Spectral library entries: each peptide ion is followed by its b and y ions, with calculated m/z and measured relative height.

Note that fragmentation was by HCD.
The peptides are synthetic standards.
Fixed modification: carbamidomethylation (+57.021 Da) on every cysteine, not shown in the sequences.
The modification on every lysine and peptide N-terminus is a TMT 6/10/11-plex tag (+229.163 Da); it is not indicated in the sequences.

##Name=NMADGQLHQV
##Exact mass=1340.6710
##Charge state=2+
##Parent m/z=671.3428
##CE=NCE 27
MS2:
    1096.541 : 11.00 "b8+"
    998.472 : 1.00 "y9+"
    959.482 : 34.01 "b7+"
    846.398 : 17.00 "b6+"
    796.395 : 1.00 "y7+"
    718.339 : 2.00 "b5+"
    681.368 : 11.00 "y6+"
    661.318 : 20.00 "b4+"
    612.803 : 100.00 "b9++"
    548.774 : 66.02 "b8++"
    546.291 : 3.00 "b3+"
    496.288 : 4.00 "y4+"
    475.254 : 2.00 "b2+"
    383.204 : 24.00 "y3+"
    344.213 : 2.00 "b1+"
    246.145 : 10.00 "y2+"

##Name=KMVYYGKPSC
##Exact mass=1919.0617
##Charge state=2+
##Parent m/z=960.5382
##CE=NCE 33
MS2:
    1557.943 : 5.00 "b7+"
    1333.648 : 11.00 "y9+"
    1202.608 : 7.00 "y8+"
    1200.685 : 8.00 "b6+"
    1143.664 : 12.00 "b5+"
    1103.539 : 15.00 "y7+"
    980.600 : 18.01 "b4+"
    940.476 : 15.00 "y6+"
    871.518 : 12.00 "b9++"
    828.002 : 4.00 "b8++"
    817.537 : 21.00 "b3+"
    779.475 : 100.00 "b7++"
    777.413 : 17.00 "y5+"
    720.391 : 7.00 "y4+"
    718.469 : 15.00 "b2+"
    587.428 : 34.01 "b1+"
    363.133 : 15.00 "y3+"
    266.081 : 5.00 "y2+"
    179.048 : 24.00 "y1+"

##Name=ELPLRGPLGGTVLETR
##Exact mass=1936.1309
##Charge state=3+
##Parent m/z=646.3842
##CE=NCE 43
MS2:
    1320.784 : 2.00 "b11+"
    1219.736 : 1.00 "b10+"
    1162.715 : 2.00 "b9+"
    1099.611 : 14.00 "y11+"
    1042.589 : 7.00 "y10+"
    945.536 : 7.00 "y9+"
    882.017 : 3.00 "b15++"
    832.452 : 25.00 "y8+"
    831.493 : 8.00 "b14++"
    789.970 : 11.00 "y15++"
    775.431 : 6.00 "y7+"
    766.972 : 9.00 "b13++"
    733.428 : 6.00 "y14++"
    718.409 : 3.00 "y6+"
    710.430 : 21.00 "b12++"
    684.902 : 1.00 "y13++"
    682.434 : 12.00 "b4+"
    660.896 : 32.01 "b11++"
    628.359 : 1.00 "y12++"
    617.362 : 5.00 "y5+"
    610.372 : 8.00 "b10++"
    581.861 : 3.00 "b9++"
    569.350 : 6.00 "b3+"
    553.350 : 3.00 "b8++"
    518.293 : 6.00 "y4+"
    472.297 : 64.99 "b2+"
    448.282 : 4.00 "b6++"
    419.771 : 13.00 "b5++"
    405.209 : 5.00 "y3+"
    359.213 : 48.00 "b1+"
    276.167 : 100.00 "y2+"
    175.119 : 43.99 "y1+"

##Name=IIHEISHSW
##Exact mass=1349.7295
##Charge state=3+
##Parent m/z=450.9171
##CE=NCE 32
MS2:
    922.556 : 18.99 "b6+"
    835.524 : 20.00 "b5+"
    758.347 : 6.00 "y6+"
    722.440 : 36.01 "b4+"
    629.304 : 9.00 "y5+"
    593.397 : 21.00 "b3+"
    573.827 : 10.00 "b8++"
    530.311 : 4.00 "b7++"
    516.220 : 7.00 "y4+"
    461.782 : 15.00 "b6++"
    456.338 : 100.00 "b2+"
    429.188 : 6.00 "y3+"
    418.266 : 6.00 "b5++"
    361.724 : 33.01 "b4++"
    343.254 : 42.99 "b1+"
    297.202 : 31.01 "b3++"
    292.129 : 23.00 "y2+"
    205.097 : 29.00 "y1+"